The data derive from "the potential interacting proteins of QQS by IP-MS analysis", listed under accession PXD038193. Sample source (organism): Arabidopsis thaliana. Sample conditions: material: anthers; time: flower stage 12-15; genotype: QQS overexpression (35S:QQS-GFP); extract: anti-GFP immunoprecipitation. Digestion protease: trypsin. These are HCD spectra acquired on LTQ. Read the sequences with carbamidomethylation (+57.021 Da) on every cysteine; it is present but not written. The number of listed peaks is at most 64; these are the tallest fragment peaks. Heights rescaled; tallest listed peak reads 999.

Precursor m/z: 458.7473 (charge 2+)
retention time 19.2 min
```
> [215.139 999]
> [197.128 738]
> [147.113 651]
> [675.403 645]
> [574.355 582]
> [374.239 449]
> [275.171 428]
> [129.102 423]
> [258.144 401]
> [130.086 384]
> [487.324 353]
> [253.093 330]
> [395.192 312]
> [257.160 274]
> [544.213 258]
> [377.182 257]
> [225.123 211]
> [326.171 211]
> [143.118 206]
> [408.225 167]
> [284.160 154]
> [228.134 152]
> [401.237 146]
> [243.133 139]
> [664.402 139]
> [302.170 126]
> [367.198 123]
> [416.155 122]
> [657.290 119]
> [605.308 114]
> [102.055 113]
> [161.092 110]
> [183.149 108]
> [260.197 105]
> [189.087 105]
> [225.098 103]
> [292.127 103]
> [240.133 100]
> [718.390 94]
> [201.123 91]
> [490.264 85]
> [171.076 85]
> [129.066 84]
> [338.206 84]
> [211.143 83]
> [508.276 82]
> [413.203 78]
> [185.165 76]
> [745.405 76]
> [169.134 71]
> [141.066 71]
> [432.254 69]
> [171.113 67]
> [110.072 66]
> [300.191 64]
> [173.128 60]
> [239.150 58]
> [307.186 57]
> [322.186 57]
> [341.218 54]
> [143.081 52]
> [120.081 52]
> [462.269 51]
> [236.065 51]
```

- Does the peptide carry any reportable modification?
  No, nothing to report.

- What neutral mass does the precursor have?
  915.480 Da, obtained as 2 × (m/z − 1.00728).

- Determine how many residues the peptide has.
  7 residues.

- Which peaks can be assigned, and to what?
  110.072 (imm H) | 129.102 (y_1-H2O+) | 130.086 (y_1-NH3+) | 147.113 (y_1+) | 225.098 (a_2+) | 253.093 (b_2+) | 260.197 (y_2+) | 377.182 (b_6-NH3++) | 401.237 (y_6++) | 416.155 (b_3+) | 544.213 (b_4+) | 657.290 (b_5+) | 664.402 (y_5+)

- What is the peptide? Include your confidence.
  DHYQILK (confident, 99%)

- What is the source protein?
  Large ribosomal subunit protein uL23z (RPL23AA, Q8LD46), residues 70 to 76 (not unique: other genes encoding it, 3).